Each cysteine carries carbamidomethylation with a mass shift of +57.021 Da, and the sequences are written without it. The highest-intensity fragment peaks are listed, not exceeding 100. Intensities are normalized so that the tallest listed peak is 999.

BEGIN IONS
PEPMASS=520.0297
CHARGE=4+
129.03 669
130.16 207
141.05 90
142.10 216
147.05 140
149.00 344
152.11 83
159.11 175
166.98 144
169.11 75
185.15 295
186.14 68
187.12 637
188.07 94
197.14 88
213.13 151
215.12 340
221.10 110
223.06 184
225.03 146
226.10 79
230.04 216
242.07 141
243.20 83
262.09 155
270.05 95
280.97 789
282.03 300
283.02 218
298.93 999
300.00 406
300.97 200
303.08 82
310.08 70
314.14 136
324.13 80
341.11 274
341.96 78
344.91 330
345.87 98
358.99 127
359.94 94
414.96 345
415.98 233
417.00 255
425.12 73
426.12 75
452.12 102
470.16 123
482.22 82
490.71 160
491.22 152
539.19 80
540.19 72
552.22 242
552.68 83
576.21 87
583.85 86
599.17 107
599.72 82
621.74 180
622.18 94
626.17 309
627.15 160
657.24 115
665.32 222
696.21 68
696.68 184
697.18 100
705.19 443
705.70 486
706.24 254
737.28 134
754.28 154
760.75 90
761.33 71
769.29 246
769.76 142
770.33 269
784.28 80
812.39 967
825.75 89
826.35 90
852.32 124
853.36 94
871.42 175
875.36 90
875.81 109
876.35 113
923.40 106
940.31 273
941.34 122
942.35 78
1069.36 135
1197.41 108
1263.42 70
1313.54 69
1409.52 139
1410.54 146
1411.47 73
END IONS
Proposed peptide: LTLVLKPDKEWQSNYDK
Confidence: 99%
Modified residues: none
Theoretical neutral mass: 2076.0892 Da
Taxon: Trichodesmium erythraeum
Peaks accounted for: {"147.05": "y1", "262.09": "y2", "425.12": "y3", "213.13": "y3++", "539.19": "y4", "270.05": "y4++", "626.17": "y5", "754.28": "y6", "940.31": "y7", "1069.36": "y8", "1197.41": "y9", "599.17": "y9++", "657.24": "y10++", "1409.52": "y11", "705.70": "y11++", "769.29": "y12++", "825.75": "y13++", "875.81": "y14++", "621.74": "y15+++", "215.12": "b2", "770.33": "b13++", "129.03": "y1-H2O", "696.21": "y11-H2O++", "197.14": "b2-H2O", "310.08": "b3-H2O", "187.12": "a2", "159.11": "immonium W", "627.15": "y5 13C", "941.34": "y7 13C", "1410.54": "y11 13C"}

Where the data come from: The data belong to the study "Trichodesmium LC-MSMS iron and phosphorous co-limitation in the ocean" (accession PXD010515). Species sampled: Trichodesmium erythraeum IMS101. Conditions of this sample: strain: IMS101. Digest: trypsin. Instrument used: Orbitrap Fusion. Low-resolution MS/MS; allow 0.5 m/z on fragment masses.